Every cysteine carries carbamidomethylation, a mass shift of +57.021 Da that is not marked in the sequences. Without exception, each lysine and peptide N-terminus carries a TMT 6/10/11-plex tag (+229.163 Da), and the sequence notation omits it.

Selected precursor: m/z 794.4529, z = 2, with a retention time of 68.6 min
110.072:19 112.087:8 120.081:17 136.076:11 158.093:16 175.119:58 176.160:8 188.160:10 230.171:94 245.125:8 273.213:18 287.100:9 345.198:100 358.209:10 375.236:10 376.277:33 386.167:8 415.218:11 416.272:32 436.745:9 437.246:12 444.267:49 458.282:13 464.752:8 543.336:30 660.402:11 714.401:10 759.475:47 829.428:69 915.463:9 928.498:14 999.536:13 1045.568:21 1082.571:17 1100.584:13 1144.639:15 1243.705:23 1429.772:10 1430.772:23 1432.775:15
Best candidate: DVVGNDVATILSR
Probability: 99%
Modifications: only the fixed ones
Molecular formula: C65[13C]4H119N18[15N]O23
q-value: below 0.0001
Species: Mus musculus
Measured neutral mass: 1586.891 Da
Residues the ladder does not order: G4-N5, L11-S12
Annotated peaks:
ion	m/z
y1	175.119
y3	375.236
y6	660.402
y7	759.475
y10	1045.568
y11	1144.639
y12	1243.705
b1	345.198
b2	444.267
b3	543.336
b5	714.401
b6	829.428
b7	928.498
b8	999.536
b9	1100.584
y1-NH3	158.093
y2-NH3	245.125
y3-NH3	358.209
b9-H2O	1082.571
a2	416.272
int GND	287.100
int VGND	386.167
imm(R-NH3)	112.087
tag ion	230.171

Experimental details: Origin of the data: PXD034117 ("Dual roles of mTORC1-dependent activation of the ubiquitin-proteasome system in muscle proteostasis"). Organism: Mus musculus. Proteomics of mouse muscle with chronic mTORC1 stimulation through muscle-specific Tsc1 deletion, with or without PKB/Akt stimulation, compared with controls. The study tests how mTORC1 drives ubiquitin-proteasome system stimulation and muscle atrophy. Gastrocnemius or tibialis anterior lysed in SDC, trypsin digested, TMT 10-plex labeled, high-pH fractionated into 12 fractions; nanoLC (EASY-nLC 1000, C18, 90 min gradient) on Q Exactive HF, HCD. Conditions of this sample: material: skeletal muscle. enzyme=trypsin. The instrument was Q Exactive HF.